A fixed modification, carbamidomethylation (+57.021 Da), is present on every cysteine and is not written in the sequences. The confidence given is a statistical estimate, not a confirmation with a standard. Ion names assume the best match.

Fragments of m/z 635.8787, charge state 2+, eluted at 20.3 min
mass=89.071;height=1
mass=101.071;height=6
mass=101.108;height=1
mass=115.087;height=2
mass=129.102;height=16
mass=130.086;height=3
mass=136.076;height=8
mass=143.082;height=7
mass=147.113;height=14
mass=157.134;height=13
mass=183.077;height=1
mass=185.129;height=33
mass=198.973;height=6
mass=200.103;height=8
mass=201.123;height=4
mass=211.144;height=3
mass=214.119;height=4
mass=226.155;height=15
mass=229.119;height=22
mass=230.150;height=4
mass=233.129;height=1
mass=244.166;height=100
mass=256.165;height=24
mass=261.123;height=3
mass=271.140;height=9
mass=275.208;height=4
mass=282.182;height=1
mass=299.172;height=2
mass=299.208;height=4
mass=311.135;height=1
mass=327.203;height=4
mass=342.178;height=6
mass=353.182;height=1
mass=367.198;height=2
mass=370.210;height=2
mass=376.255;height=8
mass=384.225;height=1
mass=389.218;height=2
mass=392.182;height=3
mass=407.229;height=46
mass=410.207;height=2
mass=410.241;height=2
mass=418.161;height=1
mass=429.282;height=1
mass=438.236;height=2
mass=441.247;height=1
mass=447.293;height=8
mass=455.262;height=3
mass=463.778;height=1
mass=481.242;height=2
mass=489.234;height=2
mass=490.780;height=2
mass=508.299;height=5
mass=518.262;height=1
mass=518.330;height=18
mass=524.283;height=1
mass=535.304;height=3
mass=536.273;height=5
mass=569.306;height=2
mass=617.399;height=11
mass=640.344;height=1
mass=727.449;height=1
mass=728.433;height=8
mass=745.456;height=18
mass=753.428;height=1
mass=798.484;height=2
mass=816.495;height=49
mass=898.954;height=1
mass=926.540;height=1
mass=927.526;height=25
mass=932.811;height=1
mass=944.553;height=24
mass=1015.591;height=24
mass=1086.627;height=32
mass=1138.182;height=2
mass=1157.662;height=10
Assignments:
101.071 → immonium Q
101.108 → immonium K
115.087 → int(AA-CO)
129.102 → y1-H2O
130.086 → y1-NH3
143.082 → int(AA)
147.113 → y1
157.134 → a2
185.129 → b2
200.103 → int(AQ)
214.119 → int(AAA)
230.150 → int(TK)
256.165 → b3
271.140 → int(AAQ)
275.208 → y2
299.172 → int(AQV)
299.208 → a4
327.203 → b4
342.178 → int(AAAQ)
370.210 → int(AQVA)
376.255 → y3
429.282 → y4-H2O
438.236 → b5-NH3
447.293 → y4
455.262 → b5
463.778 → y9-H2O(2+)
508.299 → y10(2+)
518.330 → y5
535.304 → y11-NH3(2+)
617.399 → y6
727.449 → y7-H2O
728.433 → y7-NH3
745.456 → y7
753.428 → b8
798.484 → y8-H2O
816.495 → y8
926.540 → y9-H2O
927.526 → y9-NH3
944.553 → y9
1015.591 → y10
1086.627 → y11
1157.662 → y12
ID: LAAAQAQVAATKK
How sure: 0.99
Other candidates: none close
Modifications: none
Elemental formula: C55H99N17O17
Explained intensity: 63%
Protein match: Pyruvate, phosphate dikinase (ppdK, A0A0B7GVS2)
Measured neutral mass: 1269.743 Da
Order not fixed by the main ion series: none

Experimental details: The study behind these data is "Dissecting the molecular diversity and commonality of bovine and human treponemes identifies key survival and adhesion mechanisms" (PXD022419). Sample conditions: organism: Treponema phagedenis; material: cell pellet. Protease: trypsin. Note that the instrument was Q Exactive.